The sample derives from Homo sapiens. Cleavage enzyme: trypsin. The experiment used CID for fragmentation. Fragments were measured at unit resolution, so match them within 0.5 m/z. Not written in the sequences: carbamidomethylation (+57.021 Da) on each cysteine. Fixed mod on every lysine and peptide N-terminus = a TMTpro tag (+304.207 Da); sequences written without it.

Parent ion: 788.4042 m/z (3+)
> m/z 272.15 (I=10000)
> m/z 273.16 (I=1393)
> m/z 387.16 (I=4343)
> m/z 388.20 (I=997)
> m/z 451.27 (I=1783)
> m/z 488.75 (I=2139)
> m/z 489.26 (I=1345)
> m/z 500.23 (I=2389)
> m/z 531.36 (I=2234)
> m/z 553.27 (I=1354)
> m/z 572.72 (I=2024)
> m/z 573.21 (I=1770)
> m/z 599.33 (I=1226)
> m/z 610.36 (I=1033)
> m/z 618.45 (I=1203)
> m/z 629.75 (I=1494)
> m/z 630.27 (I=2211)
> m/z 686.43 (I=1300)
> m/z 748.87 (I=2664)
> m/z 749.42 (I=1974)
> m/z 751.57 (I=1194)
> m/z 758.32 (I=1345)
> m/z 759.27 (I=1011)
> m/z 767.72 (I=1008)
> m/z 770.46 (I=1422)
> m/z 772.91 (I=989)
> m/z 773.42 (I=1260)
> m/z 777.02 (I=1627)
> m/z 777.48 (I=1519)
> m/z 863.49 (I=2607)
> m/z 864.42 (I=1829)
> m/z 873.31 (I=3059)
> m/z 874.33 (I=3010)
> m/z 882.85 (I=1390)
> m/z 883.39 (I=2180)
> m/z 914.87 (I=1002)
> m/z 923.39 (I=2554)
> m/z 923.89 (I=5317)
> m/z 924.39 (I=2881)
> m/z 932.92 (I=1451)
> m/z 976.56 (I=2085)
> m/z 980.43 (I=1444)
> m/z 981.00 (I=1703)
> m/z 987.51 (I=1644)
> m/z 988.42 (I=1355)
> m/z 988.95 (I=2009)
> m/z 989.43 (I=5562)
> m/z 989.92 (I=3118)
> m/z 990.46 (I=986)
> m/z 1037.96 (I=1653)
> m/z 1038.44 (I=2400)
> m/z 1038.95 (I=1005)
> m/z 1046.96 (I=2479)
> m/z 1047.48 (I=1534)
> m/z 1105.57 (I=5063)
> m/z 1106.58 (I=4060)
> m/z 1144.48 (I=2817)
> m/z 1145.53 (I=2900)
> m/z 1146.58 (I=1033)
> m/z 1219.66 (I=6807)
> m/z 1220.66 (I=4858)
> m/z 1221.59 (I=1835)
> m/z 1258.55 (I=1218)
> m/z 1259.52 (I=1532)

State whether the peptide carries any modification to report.
No modification to report.

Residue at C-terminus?
R, that is, arginine.

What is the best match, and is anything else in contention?
- LLSMNLENPSCNSVLDPR (prob. 99%)

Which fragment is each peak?
y2	272.15
y3	387.16
y3 13C	388.20
y4	500.23
b2	531.36
y10²⁺	572.72
y5	599.33
b3	618.45
y11²⁺	630.27
y6	686.43
b4	749.42
b11-H2O²⁺	773.42
b5	863.49
b5 13C	864.42
y15²⁺	873.31
b13²⁺	883.39
b14-H2O²⁺	923.39
b14²⁺	932.92
b6	976.56
b15²⁺	989.43
b16²⁺	1046.96
y9	1047.48
b7	1105.57
b7 13C	1106.58
y10	1144.48
b8	1219.66
b8 13C	1220.66
y11	1258.55

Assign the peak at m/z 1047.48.
The signal at m/z 1047.48 corresponds to y9, namely the last 9 residues (SCNSVLDPR), charge 1+.

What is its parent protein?
Proto-oncogene c-Rel (REL, Q04864), residues 514 to 531.

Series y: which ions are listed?
y2, y3, y4, y5, y6, y9, y10, y11 and y15.